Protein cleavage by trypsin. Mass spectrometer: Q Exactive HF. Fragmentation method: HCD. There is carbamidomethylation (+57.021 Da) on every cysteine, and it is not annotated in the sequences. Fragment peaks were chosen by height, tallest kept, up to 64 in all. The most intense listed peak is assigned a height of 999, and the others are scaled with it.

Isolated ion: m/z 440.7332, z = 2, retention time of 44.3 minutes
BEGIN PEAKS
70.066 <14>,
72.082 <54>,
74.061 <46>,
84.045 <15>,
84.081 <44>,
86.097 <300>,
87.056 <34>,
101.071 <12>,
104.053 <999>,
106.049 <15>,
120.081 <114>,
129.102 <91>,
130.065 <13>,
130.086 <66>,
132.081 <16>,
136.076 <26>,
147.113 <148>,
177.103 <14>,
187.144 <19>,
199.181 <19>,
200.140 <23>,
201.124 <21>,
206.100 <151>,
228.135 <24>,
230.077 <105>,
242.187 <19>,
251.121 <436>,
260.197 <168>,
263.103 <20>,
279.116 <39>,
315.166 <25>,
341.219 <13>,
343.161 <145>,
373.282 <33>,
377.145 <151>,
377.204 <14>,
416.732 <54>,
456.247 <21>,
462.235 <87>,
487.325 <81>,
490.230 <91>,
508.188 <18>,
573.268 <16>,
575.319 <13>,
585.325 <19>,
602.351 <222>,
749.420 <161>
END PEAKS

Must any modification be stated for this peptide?
Yes. What should be reported: deamidation on N3.

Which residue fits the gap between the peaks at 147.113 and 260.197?
A gap of 113.084 fits leucine or isoleucine (L/I), residue mass 113.084.

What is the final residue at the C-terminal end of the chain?
K, that is, lysine.

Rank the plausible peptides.
MFN[+0.9840]NILK
Estimated probability: 95%

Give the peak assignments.
84.08 is imm K-NH3, 86.10 is imm L/I, 87.06 is imm N, 104.05 is imm M, 120.08 is imm F, 129.10 is y1-H2O, 130.09 is y1-NH3, 147.11 is y1, 200.14 is internal NI-CO, 228.14 is internal NI, 230.08 is internal N[+0.9840]N, 242.19 is y2-H2O, 251.12 is a2, 260.20 is y2, 263.10 is internal FN[+0.9840], 279.12 is b2, 341.22 is internal NIL, 343.16 is internal N[+0.9840]NI, 373.28 is y3, 377.15 is internal FN[+0.9840]N, 456.25 is internal N[+0.9840]NIL, 487.33 is y4, 490.23 is internal FN[+0.9840]NI, 508.19 is b4, 585.33 is y5-NH3, 602.35 is y5, 749.42 is y6

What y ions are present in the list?
y1, y2, y3, y4, y5 and y6.

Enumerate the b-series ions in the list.
b2 and b4.

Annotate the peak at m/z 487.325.
m/z 487.325: y4, the last 4 residues (NILK), charge 1+.